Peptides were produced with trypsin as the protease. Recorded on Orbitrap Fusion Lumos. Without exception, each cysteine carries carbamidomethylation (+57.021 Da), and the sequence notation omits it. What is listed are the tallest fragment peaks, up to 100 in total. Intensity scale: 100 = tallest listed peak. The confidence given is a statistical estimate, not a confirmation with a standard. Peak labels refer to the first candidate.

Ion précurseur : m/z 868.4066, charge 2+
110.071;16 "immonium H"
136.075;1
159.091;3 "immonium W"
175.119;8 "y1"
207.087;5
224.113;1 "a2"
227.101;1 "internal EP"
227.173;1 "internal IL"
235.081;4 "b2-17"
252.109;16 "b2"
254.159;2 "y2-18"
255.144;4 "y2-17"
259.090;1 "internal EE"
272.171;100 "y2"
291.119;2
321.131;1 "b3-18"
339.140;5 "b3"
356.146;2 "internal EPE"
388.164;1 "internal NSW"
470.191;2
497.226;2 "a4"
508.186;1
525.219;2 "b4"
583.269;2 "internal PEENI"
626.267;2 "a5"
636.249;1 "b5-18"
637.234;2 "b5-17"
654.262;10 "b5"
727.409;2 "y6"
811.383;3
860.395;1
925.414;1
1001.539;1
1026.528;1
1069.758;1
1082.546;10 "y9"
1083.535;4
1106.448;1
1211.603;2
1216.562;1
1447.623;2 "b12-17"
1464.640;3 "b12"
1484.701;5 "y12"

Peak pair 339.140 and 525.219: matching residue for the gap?
Measured gap 186.079 versus residue mass 186.079: a match to tryptophan (W).

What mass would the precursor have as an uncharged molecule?
1734.799 Da [(m/z − 1.00728) × 2].

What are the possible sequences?
1. HNSWEPEENILDPR, firm

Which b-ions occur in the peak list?
b2, b3, b4, b5 and b12.

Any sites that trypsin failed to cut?
None present.

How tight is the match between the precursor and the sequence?
The theoretical value, m/z 868.4054, yields a relative error of +1.4 ppm.

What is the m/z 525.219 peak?
The peak at m/z 525.219 comes from b4, that is, the first 4 residues (HNSW), charge 1+.